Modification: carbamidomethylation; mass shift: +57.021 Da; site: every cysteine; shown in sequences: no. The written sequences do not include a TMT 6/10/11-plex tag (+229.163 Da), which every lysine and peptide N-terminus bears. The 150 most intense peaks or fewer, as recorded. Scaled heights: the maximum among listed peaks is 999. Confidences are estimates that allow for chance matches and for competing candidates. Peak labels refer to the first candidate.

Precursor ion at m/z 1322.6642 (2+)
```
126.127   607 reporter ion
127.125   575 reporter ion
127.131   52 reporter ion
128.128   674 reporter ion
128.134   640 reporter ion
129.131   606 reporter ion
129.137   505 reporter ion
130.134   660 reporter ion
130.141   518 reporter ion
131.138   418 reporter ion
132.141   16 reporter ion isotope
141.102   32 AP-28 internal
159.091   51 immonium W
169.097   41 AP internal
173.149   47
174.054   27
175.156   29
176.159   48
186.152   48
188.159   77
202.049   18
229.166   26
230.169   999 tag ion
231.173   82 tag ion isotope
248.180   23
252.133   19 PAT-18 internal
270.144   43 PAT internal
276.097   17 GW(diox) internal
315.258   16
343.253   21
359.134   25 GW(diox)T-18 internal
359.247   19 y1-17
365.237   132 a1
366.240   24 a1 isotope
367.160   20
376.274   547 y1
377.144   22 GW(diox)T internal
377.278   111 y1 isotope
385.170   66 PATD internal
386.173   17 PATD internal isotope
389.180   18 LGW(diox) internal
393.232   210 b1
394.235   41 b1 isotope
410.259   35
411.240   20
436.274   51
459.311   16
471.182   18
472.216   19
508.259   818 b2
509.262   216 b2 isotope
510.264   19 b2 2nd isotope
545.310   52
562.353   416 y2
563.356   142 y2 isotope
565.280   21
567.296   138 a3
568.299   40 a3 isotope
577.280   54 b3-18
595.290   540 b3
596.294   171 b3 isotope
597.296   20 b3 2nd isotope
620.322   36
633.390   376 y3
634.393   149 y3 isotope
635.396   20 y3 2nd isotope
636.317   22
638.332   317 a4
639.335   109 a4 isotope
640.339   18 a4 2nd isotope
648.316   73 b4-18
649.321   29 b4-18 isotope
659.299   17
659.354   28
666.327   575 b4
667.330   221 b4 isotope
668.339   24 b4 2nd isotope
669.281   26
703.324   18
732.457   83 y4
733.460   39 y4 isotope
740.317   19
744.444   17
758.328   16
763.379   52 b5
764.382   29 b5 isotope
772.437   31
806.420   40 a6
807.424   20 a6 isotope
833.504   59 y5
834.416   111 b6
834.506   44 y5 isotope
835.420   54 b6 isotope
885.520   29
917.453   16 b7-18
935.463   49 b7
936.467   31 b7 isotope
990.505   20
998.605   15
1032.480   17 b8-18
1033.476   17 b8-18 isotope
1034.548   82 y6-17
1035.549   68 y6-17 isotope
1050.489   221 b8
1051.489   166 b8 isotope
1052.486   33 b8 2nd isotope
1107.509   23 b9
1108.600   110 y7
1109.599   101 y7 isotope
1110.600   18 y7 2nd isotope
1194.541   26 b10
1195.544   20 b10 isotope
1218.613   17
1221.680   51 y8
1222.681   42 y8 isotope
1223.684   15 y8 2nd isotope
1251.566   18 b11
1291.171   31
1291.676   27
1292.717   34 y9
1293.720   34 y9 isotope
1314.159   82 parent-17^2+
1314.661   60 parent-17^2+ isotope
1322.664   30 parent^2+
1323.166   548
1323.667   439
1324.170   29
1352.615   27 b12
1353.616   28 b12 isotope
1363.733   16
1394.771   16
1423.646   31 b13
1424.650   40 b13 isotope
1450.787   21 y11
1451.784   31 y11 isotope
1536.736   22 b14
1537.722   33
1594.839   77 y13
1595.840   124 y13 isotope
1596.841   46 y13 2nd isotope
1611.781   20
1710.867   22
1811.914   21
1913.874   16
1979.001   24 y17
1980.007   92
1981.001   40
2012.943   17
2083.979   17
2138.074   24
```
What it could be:
* YDSAPATDGSGTALGW(diox)TVAWK, high, 90%
PTMs: dioxidation on W16; Chemical formula: C113[13C]8H180N26[15N]2O38; Explained intensity: 86%; Source protein: Streptavidin (P22629); Measured neutral mass: 2643.314 Da; Order not shown by the fragments: G15-W16

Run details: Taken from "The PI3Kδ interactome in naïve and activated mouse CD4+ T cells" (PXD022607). Organism: Mus musculus. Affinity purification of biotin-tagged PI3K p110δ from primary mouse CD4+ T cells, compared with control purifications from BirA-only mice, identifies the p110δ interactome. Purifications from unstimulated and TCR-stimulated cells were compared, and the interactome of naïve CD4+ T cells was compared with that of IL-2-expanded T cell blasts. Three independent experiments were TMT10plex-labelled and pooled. Sample conditions: material: CD4+ T cell blasts; extract: streptavidin affinity purification; mixed: p110δ-AviTag vs control pull-down, unstimulated vs TCR-stimulated. Protein cleavage by trypsin. Measured on Q Exactive Plus (HCD).